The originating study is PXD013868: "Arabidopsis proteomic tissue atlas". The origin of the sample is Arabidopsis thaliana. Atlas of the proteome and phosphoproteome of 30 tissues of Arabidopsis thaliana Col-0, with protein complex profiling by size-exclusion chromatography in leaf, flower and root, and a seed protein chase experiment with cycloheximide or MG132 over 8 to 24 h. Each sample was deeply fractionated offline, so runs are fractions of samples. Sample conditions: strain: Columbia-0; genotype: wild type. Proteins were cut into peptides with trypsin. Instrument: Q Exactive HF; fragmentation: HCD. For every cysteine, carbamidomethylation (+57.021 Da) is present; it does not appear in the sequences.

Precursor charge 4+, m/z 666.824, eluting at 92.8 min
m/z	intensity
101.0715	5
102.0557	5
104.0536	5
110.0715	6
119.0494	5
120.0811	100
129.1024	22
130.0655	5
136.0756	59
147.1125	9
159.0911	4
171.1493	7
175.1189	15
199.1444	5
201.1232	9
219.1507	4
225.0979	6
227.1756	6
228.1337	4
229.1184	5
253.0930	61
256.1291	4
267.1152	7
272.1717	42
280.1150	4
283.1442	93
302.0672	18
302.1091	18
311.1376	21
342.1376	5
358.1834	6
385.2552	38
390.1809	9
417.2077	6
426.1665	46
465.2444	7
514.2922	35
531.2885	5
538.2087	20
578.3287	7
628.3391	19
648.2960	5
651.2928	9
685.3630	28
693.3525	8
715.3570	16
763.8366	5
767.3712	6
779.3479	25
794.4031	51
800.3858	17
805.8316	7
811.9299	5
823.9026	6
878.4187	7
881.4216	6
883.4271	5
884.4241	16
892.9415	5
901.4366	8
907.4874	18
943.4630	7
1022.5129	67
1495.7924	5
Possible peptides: {"DHPGMIQVFLGQNGGLDAEGNELPR": 0.90}
Molecular formula: C114H178N34O38S
Calculated monoisotopic mass: 2663.2762 Da
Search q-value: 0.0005
Order taken from the database: D1-H2, P3-M5, F9-E19
Marked peaks: 175.1189 = y1 | 272.1717 = y2 | 385.2552 = y3 | 514.2922 = y4 | 628.3391 = y5 | 685.3630 = y6 | 943.4630 = y18^2+ | 253.0930 = b2 | 538.2087 = b5 | 651.2928 = b6 | 779.3479 = b7 | 390.1809 = b7^2+ | 878.4187 = b8 | 767.3712 = b15-H2O^2+ | 823.9026 = b16-H2O^2+ | 881.4216 = b17-H2O^2+ | 225.0979 = a2 | 201.1232 = int LD-CO | 228.1337 = int QV | 229.1184 = int LD | 101.0715 = immonium Q | 102.0557 = immonium E | 104.0536 = immonium M | 110.0715 = immonium H | 120.0811 = immonium F